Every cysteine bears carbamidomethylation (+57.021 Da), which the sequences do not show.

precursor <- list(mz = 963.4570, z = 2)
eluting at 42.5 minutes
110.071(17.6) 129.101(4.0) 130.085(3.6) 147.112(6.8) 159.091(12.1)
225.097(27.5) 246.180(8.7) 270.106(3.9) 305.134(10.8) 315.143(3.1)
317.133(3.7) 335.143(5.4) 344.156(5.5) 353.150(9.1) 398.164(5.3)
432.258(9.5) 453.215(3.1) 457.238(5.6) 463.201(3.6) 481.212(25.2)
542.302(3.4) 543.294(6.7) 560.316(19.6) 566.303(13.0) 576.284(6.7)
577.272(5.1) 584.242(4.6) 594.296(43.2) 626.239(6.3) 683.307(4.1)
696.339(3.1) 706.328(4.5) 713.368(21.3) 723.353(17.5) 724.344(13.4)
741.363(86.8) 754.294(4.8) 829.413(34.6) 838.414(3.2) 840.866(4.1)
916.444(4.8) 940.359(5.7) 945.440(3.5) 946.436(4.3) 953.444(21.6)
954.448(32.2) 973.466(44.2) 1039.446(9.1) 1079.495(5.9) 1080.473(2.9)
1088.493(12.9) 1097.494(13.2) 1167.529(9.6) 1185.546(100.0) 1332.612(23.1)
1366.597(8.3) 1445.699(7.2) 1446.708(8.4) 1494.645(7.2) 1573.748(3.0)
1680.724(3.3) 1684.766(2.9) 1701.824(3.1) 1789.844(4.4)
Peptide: HSQQLFPDGSPGDQWVK
Estimated probability: 0.99
Modifications: none | Elemental formula: C86H124N24O27 | Error: -3.8 ppm | Intensity explained: 90% | Bonds covered: 13 of 16 | Taxon: Homo sapiens
Labelled peaks:
ion	m/z
y11	1185.546
b6	741.363
y9	973.466
b5	594.296
y7	829.413
parent-H2O²⁺	954.448
b2	225.097
b4	481.212
y12	1332.612
b8	953.444
a6	713.368
y4	560.316
immonium H	110.071
y13²⁺	723.353
b6-NH3	724.344
b10	1097.494
a5	566.303
y10	1088.493
immonium W	159.091
y11-H2O	1167.529
y3	432.258
y2	246.180
y13 iso1	1446.708
b13	1366.597
y13	1445.699
b14	1494.645
y1	147.112
b5-H2O	576.284
y4-NH3	543.294
internal SQQL	457.238
internal SQQ	344.156
b3-H2O	335.143
internal PGDQ	398.164
b5-NH3	577.272
y8	916.444
internal PGDQW	584.242
internal PGDQWV	683.307
b15²⁺	840.866
y1-H2O	129.101
internal PDG	270.106
b4-H2O	463.201
y1-NH3	130.085
y4-H2O	542.302
b15	1680.724
b7	838.414
y15	1701.824
internal QW	315.143
a4	453.215
y14	1573.748
b10-NH3	1080.473

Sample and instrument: Species: Homo sapiens. The protein sample was treated with trypsin for digestion. How were the ions fragmented? By HCD.